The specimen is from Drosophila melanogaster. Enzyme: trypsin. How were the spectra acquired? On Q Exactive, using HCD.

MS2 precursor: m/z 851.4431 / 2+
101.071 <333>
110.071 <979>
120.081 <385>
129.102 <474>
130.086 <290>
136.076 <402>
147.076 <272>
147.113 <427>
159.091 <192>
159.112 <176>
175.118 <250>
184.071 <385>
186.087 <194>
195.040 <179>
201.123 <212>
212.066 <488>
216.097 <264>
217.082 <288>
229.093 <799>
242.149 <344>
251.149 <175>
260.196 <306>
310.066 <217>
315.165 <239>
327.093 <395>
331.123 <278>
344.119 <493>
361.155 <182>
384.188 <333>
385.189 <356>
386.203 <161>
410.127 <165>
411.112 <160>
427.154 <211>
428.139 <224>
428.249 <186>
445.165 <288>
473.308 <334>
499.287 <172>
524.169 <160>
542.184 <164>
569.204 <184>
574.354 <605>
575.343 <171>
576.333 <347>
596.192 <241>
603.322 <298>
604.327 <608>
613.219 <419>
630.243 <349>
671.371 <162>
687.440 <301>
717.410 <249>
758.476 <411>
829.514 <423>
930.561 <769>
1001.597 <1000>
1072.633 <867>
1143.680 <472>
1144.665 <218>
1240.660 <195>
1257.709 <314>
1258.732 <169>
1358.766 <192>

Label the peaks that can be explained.
1001.597 = y10; 1072.633 = y11; 229.093 = b2; 930.561 = y9; 574.354 = y5; 344.119 = b3; 212.066 = b2-NH3; 129.102 = y1-H2O; 1143.680 = y12; 147.113 = y1; 829.514 = y8; 613.219 = b6-NH3; 758.476 = y7; 327.093 = b3-NH3; 630.243 = b6; 473.308 = y4; 1257.709 = y13; 260.196 = y2; 687.440 = y6; 130.086 = y1-NH3; 217.082 = internal DT; 445.165 = b4; 331.123 = internal NDT; 216.097 = internal TN; 315.165 = internal TNV; 428.139 = b4-NH3; 427.154 = b4-H2O; 186.087 = internal NA; 1358.766 = y14; 428.249 = internal LTNV; 542.184 = b5-NH3; 671.371 = y14-NH3^2

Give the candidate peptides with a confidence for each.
{"NNDTNAAATAALTNVLK": "firm"}